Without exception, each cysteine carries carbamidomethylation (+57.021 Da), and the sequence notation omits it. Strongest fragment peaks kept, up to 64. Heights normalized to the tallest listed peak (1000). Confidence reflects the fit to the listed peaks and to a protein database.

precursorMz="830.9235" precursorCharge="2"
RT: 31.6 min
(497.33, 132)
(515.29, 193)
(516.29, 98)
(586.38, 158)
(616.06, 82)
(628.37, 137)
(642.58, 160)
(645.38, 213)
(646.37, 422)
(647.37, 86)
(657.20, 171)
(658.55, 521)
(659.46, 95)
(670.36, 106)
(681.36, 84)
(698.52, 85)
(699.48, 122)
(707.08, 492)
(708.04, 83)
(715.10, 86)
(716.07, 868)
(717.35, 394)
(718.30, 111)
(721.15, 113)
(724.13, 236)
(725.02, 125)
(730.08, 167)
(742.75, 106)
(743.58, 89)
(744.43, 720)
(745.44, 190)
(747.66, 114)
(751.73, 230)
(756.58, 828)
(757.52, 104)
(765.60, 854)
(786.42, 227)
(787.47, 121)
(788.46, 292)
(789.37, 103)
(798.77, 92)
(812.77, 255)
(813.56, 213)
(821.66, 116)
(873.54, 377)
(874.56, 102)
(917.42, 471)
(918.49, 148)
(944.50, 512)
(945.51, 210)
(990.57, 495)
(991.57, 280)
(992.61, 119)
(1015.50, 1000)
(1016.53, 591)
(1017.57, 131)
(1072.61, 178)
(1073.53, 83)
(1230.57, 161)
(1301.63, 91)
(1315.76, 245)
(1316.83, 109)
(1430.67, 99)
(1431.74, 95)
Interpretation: SASAKEAVEAAGGTAEVI, probability 99%
PTMs: none | Molecular formula: C69H117N19O28 | Monoisotopic mass: 1659.8315 Da | Explained intensity: 55% | Protein match: Large ribosomal subunit protein uL15 (rplO, P19946) | Position in protein: 129-146 | Species: Bacillus subtilis | Observed mass: 1659.832 Da | Cleavage: one end was not made by the enzyme
Fragment annotation:
628.37: y(7)-H2O or b(7)-NH3
645.38: b(7)
646.37: y(7)
647.37: y(7)+i
716.07: b(16)²⁺
717.35: y(8)
718.30: y(8)+i
744.43: b(8)
745.44: b(8)+i
765.60: b(17)²⁺
788.46: y(9)
789.37: y(9)+i
873.54: b(9)
874.56: b(9)+i
917.42: y(10)
918.49: y(10)+i
944.50: b(10)
945.51: b(10)+i
1015.50: b(11)
1016.53: y(11)
1017.57: y(11)+i
1072.61: b(12)
1073.53: b(12)+i
1230.57: b(14)
1301.63: b(15)
1430.67: b(16)
1431.74: b(16)+i

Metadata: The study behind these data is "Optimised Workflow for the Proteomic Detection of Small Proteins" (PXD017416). Species sampled: Bacillus subtilis subsp. subtilis str. 168. The sample: strain: 168 trp+; material: cells (intracellular proteins); extract: Arg-C digest; method: LTQ Orbitrap Elite, CID. The technique used to fragment the peptides was CID. Fragment masses are of low resolution, good to about 0.5 m/z.